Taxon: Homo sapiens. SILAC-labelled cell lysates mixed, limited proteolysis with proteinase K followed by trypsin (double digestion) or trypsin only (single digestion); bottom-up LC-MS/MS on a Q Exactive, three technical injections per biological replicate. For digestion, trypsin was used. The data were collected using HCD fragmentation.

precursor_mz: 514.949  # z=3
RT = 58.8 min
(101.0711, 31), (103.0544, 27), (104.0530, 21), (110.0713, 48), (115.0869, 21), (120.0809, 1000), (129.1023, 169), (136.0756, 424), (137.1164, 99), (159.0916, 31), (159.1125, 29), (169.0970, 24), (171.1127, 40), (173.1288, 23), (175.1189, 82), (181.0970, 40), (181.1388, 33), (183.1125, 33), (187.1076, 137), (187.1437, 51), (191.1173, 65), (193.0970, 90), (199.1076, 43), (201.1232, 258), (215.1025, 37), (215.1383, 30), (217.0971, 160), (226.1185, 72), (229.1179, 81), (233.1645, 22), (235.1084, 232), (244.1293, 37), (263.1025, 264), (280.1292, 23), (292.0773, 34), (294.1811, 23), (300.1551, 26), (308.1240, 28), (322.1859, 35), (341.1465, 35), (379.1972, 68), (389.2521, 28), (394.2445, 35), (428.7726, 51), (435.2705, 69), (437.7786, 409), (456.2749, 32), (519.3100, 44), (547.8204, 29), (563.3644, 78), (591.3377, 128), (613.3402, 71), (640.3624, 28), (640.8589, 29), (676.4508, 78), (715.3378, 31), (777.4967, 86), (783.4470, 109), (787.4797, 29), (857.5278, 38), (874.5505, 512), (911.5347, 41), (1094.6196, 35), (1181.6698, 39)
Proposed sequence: FDVSGYPTLKIFR
Est. probability: 0.99
Matched intensity: 69%
From protein: Protein disulfide-isomerase A4 (PDIA4, P13667)
Observed mass: 1541.825 Da
Residues the ladder does not order: F1-D2
Peak labels: imm. F = 120.0809; imm. Y = 136.0756; internal VS-CO = 159.1125; internal VS-H2O = 169.0970; internal PT-CO = 171.1127; y1 = 175.1189; internal PT-H2O = 181.0970; internal VS = 187.1076; internal TL-CO = 187.1437; internal PT = 199.1076; internal DV = 215.1025; internal TL = 215.1383; internal VSG-H2O = 226.1185; a2 = 235.1084; internal VSG = 244.1293; b2 = 263.1025; internal SGY = 308.1240; y2 = 322.1859; y6++ = 389.2521; y7-H2O++ = 428.7726; y3 = 435.2705; y7++ = 437.7786; y8++ = 519.3100; y9++ = 547.8204; y4 = 563.3644; y10++ = 591.3377; y5 = 676.4508; y6 = 777.4967; y7-NH3 = 857.5278; y7 = 874.5505; y10 = 1181.6698